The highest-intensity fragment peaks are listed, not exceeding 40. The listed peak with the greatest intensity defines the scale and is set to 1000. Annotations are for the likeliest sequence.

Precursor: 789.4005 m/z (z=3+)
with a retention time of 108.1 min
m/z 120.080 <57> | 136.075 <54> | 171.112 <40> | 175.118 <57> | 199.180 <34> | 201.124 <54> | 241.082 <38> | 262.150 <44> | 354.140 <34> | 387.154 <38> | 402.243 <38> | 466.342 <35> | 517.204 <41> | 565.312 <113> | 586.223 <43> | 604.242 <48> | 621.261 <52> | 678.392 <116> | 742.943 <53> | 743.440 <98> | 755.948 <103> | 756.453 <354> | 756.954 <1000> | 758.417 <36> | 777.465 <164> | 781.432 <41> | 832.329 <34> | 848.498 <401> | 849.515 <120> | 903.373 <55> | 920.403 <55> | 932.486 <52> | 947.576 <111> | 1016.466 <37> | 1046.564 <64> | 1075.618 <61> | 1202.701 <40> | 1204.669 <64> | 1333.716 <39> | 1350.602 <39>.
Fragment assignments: 136.075 = imm(Y), 175.118 = y1, 354.140 = b3-NH3, 387.154 = int(EEQ), 402.243 = y4, 517.204 = b4-NH3, 565.312 = y5, 604.242 = b5-NH3, 621.261 = b5, 678.392 = y6, 777.465 = y7, 832.329 = b7-NH3, 848.498 = y8, 903.373 = b8-NH3, 920.403 = b8, 947.576 = y9, 1016.466 = b9-NH3, 1075.618 = y10, 1204.669 = y11, 1333.716 = y12
Top candidate: (cam)-QGQYSPMAIEEQVAVIYAGVR, probability 0.40; or something else, probability 0.60
Observed mass: 2365.180 Da

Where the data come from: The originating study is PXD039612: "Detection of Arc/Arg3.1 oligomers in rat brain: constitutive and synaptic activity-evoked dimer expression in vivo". Origin (species): Rattus norvegicus. The protease here was trypsin. MS/MS on Orbitrap Exploris 480, fragmentation by HCD.